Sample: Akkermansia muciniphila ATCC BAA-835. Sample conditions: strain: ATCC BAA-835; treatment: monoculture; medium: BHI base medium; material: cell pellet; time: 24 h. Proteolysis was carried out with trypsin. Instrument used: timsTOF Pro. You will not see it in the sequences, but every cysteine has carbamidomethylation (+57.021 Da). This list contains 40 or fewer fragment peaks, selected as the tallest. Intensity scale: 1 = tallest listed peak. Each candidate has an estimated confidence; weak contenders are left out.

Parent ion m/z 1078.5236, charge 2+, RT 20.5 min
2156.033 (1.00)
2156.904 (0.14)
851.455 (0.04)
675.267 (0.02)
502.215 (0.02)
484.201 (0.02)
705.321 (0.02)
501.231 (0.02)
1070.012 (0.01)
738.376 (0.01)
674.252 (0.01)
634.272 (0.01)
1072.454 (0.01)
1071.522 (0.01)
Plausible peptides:
1) TN(+0.98)DVAGDGTTTATVLAESIYR | 45%
2) TNDVAGDGTTTATVLAESIYR picked at isotope +1 | 10%
3) anything else | 45%
Ion assignments for the first candidate: 484.201 [b5-18]; 502.215 [b5]; 674.252 [b7]; 738.376 [y6]; 851.455 [y7]; 1070.012 [precursor-17^2]; 2156.033 [precursor]